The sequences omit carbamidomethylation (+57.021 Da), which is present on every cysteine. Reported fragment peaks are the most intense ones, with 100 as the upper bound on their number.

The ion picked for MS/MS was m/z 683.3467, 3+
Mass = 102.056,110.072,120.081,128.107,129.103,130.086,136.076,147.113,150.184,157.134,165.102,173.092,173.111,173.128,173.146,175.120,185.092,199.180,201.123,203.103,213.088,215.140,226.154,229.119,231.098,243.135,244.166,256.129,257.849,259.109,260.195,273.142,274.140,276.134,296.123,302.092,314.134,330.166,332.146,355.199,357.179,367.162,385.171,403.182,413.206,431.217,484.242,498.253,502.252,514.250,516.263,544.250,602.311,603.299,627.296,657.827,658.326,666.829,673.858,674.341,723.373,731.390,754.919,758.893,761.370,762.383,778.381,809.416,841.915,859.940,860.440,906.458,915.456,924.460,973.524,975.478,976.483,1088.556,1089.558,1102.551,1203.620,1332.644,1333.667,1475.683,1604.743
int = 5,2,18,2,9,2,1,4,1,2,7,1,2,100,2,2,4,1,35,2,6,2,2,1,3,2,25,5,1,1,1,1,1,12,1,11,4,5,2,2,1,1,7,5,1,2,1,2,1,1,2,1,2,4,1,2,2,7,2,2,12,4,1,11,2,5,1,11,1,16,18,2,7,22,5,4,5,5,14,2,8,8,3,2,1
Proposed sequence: SLETTAIETELEKTEEPK (prob. 0.99)
Elemental formula: C87H146N20O36
Calculated monoisotopic mass: 2047.0209 Da
Precursor error: -1.3 ppm
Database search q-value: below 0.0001
Neutral mass: 2047.018 Da
Matched peaks: 147.113 [y_1 +K], 244.166 [y_2 +P], 502.252 [y_4 +EE], 731.390 [y_6 +KT], 860.440 [y_7 +E], 973.524 [y_8 +L], 1203.620 [y_10 +TE], 602.311 [y_10(2+)], 1332.644 [y_11 +E], 666.829 [y_11(2+)], 758.893 [y_13(2+) +AI], 809.416 [y_14(2+) +T], 859.940 [y_15(2+) +T], 924.460 [y_16(2+) +E], 201.123 [b_2 +SL], 330.166 [b_3 +E], 431.217 [b_4 +T], 603.299 [b_6 +TA], 723.373 [b_13(2+)], 129.103 [y_1-18], 130.086 [y_1-17], 226.154 [y_2-18], 355.199 [y_3-18], 484.242 [y_4-18], 657.827 [y_11-18(2+)], 658.326 [y_11-17(2+)], 915.456 [y_16-18(2+)], 413.206 [b_4-18], 514.250 [b_5-18], 173.128 [a_2], 173.092 [TA internal], 185.092 [TT-18 internal], 203.103 [TT internal], 213.088 [ET-18 internal], 215.140 [LE-28 internal], 231.098 [ET internal], 243.135 [LE internal], 256.129 [TTA-18 internal], 274.140 [TTA internal], 314.134 [ETT-18 internal], 332.146 [ETT internal], 403.182 [ETTA internal], 102.056 [Imm-E]

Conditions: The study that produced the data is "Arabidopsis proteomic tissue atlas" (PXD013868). The sample analysed here came from Arabidopsis thaliana. The sample: strain: Columbia-0; genotype: wild type. The proteins were cleaved with trypsin. Acquisition: HCD on Q Exactive HF.